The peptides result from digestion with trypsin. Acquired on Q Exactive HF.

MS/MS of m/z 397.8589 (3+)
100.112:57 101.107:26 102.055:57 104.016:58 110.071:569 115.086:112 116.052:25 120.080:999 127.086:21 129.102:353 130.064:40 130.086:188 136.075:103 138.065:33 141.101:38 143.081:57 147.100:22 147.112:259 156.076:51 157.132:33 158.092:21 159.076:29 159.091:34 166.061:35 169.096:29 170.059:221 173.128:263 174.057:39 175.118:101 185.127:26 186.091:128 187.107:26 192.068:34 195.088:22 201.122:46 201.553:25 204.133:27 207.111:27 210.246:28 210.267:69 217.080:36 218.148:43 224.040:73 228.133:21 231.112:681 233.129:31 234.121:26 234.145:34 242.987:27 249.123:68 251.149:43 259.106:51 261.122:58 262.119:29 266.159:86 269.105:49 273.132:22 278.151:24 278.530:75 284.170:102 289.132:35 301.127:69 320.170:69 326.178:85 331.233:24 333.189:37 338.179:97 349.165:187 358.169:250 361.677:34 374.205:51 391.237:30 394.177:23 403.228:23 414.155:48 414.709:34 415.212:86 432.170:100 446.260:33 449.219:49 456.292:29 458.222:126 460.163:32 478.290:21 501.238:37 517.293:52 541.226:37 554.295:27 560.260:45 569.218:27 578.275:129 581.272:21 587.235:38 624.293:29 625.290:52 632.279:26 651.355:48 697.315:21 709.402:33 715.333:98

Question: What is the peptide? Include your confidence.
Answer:
  EFSLHYMHK (confidence 0.99)

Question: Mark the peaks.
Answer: 101.11 [immonium K], 102.06 [a1], 110.07 [immonium H], 120.08 [immonium F], 129.10 [y1-H2O], 130.09 [y1-NH3], 136.08 [immonium Y], 147.11 [y1], 249.12 [a2], 259.11 [b2-H2O], 266.16 [y2-H2O], 284.17 [y2], 320.17 [int SLH-H2O], 338.18 [int SLH], 358.17 [y5++], 414.71 [y6++], 415.21 [y3], 432.17 [int HYM], 449.22 [y7-H2O++], 458.22 [y7++], 560.26 [y4-H2O], 578.28 [y4], 715.33 [y5]

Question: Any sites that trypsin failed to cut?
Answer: No site was missed.

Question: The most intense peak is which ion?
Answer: At m/z 120.080: immonium F, corresponding to the immonium ion of phenylalanine.

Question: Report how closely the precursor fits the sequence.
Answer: A theoretical m/z of 397.8587 puts the error at +0.5 ppm.